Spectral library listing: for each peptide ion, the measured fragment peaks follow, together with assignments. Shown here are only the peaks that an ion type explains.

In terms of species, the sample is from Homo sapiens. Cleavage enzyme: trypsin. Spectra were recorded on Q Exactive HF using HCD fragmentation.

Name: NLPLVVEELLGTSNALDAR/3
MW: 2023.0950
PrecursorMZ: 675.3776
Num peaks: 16
175.120 351 y1
200.141 895 a2
228.135 301 b2
246.156 505 y2
310.215 223 internal PLV
474.273 226 y4
545.304 183 y5
659.339 241 y6
667.371 361 internal PLVVEE
746.376 306 y7
847.432 245 y8
887.437 239 y9-NH3
894.491 203 b8
904.453 999 y9
1017.537 218 y10
1130.611 766 y11
Assignment confidence: secure

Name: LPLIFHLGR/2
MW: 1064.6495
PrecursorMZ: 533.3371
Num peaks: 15
86.097 999 L/I immonium
110.072 63 H immonium
120.082 406 F immonium
175.120 127 y1
183.150 163 a2
211.146 230 b2
324.232 93 b3
345.228 38 y3
428.261 88 y7++
476.792 179 y8++
482.290 82 y4
629.356 226 y5
742.437 168 y6
855.526 123 y7
952.574 40 y8
Assignment confidence: secure

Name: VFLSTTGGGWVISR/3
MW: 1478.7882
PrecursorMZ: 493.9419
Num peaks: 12
120.081 999 F immonium
159.093 702 W immonium
173.129 132 internal LS-CO
175.120 528 y1
201.125 219 internal LS
247.145 364 b2
262.154 306 y2
375.237 749 y3
474.307 869 y4
660.382 151 y5
774.432 169 y7
831.454 347 y8
Assignment confidence: secure

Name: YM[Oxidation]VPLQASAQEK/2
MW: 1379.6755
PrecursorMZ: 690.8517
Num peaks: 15
101.072 232 Q immonium
102.056 114 E immonium
129.103 400 y1-H2O
130.086 147 y1-NH3
136.076 593 Y immonium
147.113 262 y1
247.108 104 b2-CH4SO
311.107 999 b2
486.264 130 y9++
562.287 130 y5
633.322 161 y6
681.850 145 precursor-H2O++
761.385 135 y7
971.522 763 y9
1070.585 190 y10
Assignment confidence: secure

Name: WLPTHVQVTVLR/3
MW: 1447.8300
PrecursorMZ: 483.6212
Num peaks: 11
101.072 201 Q immonium
110.072 976 H immonium
159.092 538 W immonium
175.120 471 y1
272.177 973 a2
300.194 387 internal VTV
476.293 661 y8++
488.326 226 y4
575.342 999 y10++
715.448 922 y6
814.519 771 y7
Assignment confidence: secure

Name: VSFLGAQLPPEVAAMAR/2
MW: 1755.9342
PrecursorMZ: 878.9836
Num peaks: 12
175.119 175 y1
316.167 163 b3-H2O
334.177 75 b3
397.210 70 internal PEVA
703.378 54 b7
844.431 84 y8
941.495 999 y9
1054.573 147 y10
1165.595 65 y11-NH3
1182.633 127 y11
1253.669 63 y12
1310.700 176 y13
Assignment confidence: secure